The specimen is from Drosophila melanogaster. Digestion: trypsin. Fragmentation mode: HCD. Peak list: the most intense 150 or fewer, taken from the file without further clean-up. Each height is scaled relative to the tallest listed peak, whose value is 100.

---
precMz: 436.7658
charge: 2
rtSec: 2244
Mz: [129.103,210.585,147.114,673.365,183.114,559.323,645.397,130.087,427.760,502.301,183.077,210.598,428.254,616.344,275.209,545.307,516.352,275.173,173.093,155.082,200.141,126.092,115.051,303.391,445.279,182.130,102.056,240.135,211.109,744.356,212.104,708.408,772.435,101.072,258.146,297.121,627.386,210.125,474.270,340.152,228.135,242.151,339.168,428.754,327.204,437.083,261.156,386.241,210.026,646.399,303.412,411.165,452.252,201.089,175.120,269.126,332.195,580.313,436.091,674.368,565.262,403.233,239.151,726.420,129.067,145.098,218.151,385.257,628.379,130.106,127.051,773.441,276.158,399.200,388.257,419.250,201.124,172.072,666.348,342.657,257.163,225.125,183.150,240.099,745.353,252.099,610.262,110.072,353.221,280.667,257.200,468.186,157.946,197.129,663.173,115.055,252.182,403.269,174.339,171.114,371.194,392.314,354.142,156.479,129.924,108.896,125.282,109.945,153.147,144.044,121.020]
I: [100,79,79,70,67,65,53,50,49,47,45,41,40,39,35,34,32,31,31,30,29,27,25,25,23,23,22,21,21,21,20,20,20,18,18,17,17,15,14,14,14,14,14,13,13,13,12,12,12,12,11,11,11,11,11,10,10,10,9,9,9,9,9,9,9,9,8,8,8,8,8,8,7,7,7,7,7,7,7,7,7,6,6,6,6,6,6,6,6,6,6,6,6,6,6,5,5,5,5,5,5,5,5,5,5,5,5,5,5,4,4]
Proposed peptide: QVELQKK, probability 95%
PTMs: none
Error: +5.0 ppm
Share of listed intensity explained: 36%
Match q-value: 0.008
Organism: Drosophila melanogaster
Observed mass: 871.517 Da
Residues the ladder does not order: Q1-V2
Fragment annotation: 147.114 y1, 275.209 y2, 403.269 y3, 516.352 y4, 645.397 y5, 228.135 b2, 726.420 b6, 129.103 y1-18, 130.087 y1-17, 257.200 y2-18, 385.257 y3-18, 386.241 y3-17, 627.386 y5-18, 210.125 b2-18, 211.109 b2-17, 339.168 b3-18, 340.152 b3-17, 452.252 b4-18, 580.313 b5-18, 708.408 b6-18, 101.072 a1, 200.141 a2, 427.760 precursor-18^2, 428.254 precursor-17^2, 371.194 internal-ELQ, 102.056 imm E, 130.106 y1-18 M+1, 428.754 precursor-17^2 M+1, 646.399 y5 M+1
Probable co-eluting peptide: EAGGGGGLGAK (2+), giving 201.089 b2, 218.151 y2, 275.173 y3, 388.257 y4, 445.279 y5, 502.301 y6, 559.323 y7, 616.344 y8, 673.365 y9